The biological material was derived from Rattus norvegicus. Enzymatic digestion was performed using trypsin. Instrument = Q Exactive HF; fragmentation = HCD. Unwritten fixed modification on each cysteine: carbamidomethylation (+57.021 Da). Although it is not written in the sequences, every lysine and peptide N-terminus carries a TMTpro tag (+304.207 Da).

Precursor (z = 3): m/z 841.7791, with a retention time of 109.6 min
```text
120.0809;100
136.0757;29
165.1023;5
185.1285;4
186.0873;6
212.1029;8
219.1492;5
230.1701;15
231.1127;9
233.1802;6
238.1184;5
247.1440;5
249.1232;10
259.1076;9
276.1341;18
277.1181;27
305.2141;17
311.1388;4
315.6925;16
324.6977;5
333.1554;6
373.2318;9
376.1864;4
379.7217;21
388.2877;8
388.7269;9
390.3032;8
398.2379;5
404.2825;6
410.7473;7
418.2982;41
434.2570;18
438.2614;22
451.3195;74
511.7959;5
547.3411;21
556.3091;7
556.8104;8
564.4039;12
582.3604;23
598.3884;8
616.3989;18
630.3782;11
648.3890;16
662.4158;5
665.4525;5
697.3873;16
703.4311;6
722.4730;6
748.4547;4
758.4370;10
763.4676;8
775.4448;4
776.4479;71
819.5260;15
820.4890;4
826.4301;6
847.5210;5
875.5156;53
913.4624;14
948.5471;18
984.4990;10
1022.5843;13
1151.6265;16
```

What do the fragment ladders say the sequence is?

The precursor m/z of 841.7791 at charge 3+ translates to a neutral mass of 2522.315 Da.

y ladder, starting at 19.018 for water plus a proton, read from the C-terminus:
y1 451.3195: +432.3017 = K(+304.21)
y2 582.3604: +131.0409 = M
y3 697.3873: +115.0269 = D
y4 826.4301: +129.0428 = E
y5 913.4624: +87.0323 = S
y6 984.4990: +71.0366 = A
Last y -> MH+ (whole peptide): 1538.82 = a gap that this step does not resolve

b ions in order from the N-terminus, measured from a proton (1.007):
b1 434.2570: +433.2497 = E with the terminal +304.21
b2 547.3411: +113.0841 = L/I
b3 648.3890: +101.0479 = T
b4 776.4479: +128.0589 = Q
b5 875.5156: +99.0677 = V
b6 1022.5843: +147.0687 = F
b7 1151.6265: +129.0422 = E

b 1151.6265 plus y 984.4990 differs from the neutral mass plus two protons by 388.20 = a gap that this step does not resolve

These steps get as far as ELTQVFE{388.20}ASEDMK, leaving the gaps open. Leu and Ile weigh the same, so both are written L.

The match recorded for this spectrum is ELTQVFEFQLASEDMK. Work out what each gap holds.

- FQL: calculated 388.211, observed 388.20
Calculated mass 2522.322 Da; observed 2522.315 Da.

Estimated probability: 99%
Assigned peaks:
120.08 → imm. F
185.13 → int(LA)
219.15 → int(VF-CO)
247.14 → int(VF)
249.12 → int(FE-CO)
259.11 → int(FE-H2O)
276.13 → int(FQ)
277.12 → int(FE)
305.21 → intact tag
376.19 → int(VFE)
434.26 → b1
451.32 → y1
547.34 → b2
582.36 → y2
630.38 → b3-H2O
648.39 → b3
697.39 → y3
748.45 → a4
758.44 → b4-H2O
776.45 → b4
826.43 → y4
847.52 → a5
875.52 → b5
913.46 → y5
984.50 → y6
1022.58 → b6
1151.63 → b7